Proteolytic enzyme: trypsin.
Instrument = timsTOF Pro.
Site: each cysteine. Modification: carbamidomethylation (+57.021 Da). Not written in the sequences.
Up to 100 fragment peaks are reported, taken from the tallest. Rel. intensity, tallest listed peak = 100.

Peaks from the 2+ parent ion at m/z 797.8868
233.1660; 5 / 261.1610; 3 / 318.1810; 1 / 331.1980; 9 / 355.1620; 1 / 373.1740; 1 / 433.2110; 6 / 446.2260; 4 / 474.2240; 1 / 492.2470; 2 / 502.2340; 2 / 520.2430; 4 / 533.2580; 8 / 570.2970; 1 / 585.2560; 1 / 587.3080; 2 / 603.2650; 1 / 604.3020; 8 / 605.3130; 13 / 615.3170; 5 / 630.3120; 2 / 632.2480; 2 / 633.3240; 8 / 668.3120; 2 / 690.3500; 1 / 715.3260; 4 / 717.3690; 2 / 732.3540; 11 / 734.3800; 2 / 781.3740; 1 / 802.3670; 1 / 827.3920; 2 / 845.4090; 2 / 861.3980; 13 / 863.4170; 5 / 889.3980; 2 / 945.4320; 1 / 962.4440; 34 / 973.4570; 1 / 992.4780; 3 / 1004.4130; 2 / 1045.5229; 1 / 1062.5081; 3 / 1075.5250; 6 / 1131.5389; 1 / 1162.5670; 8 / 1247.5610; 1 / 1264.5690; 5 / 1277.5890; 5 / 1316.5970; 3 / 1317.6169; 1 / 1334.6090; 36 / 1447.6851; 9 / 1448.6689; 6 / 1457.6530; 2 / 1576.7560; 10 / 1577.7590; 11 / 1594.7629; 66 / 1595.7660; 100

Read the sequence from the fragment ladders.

With m/z 797.8868 and charge 2+, the precursor has a neutral mass of 1593.759 Da.

We read the y series from the C-terminus, starting from water plus a proton (19.018):
y(n) 331.1980: +312.1802 = an open gap
y(n) 446.2260: +115.0280 = D
y(n) 533.2580: +87.0320 = S
y(n) 604.3020: +71.0440 = A
y(n) 732.3540: +128.0520 = Q
y(n) 861.3980: +129.0440 = E
y(n) 962.4440: +101.0460 = T
y(n) 1075.5250: +113.0810 = L/I
y(n) 1162.5670: +87.0420 = S
y(n) 1277.5890: +115.0220 = D
y(n) 1334.6090: +57.0200 = G
y(n) 1447.6851: +113.0761 = L/I
What remains between the final y ion and the whole peptide (MH+)? 147.08 = F

b series, read from the N-terminus, starting from a proton (1.007):
b2 261.1610: +260.1537 = a mass that would fit F + L/I
b3 318.1810: +57.0200 = G
b4 433.2110: +115.0300 = D
b5 520.2430: +87.0320 = S
b6 633.3240: +113.0810 = L/I
b7 734.3800: +101.0560 = T
b8 863.4170: +129.0370 = E
b10 1062.5081: +199.0911 = a mass that would fit A + Q
b12 1264.5690: +202.0609 = a mass that would fit A + M, or D + S
b14 1448.6689: +184.0999 = a mass that would fit P + S
Going from the last b ion to the whole peptide (MH+ minus water): 128.09 = K

The steps fix FLGDSLTEQASD<gap 184.0999>K, where a mass stands for residues that they leave open. Read L as L or I.

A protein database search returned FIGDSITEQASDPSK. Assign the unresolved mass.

184.0999 Da is PS, whose residues add up to 184.085.
The whole peptide comes to 1593.752 Da, against 1593.759 measured.

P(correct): 99%
Peak assignments:
- 1595.77: precursor 13C
- 1594.76: precursor
- 1334.61: y13
- 962.44: y9
- 861.40: y8
- 732.35: y7
- 1447.69: y14
- 331.20: y3
- 604.30: y6
- 633.32: b6
- 1162.57: y11
- 533.26: y5
- 1075.53: y10
- 433.21: b4
- 1448.67: b14
- 615.32: b6-H2O
- 1277.59: y12
- 1264.57: b12
- 233.17: a2
- 863.42: b8
- 446.23: y4
- 520.24: b5
- 715.33: y7-NH3
- 1316.60: y13-H2O
- 1062.51: b10
- 261.16: b2
- 734.38: b7
- 502.23: b5-H2O
- 492.25: a5
- 845.41: b8-H2O
- 1247.56: b12-NH3
- 1131.54: b11-H2O
- 318.18: b3
- 945.43: y9-NH3
- 373.17: IGDS internal
- 973.46: b9-H2O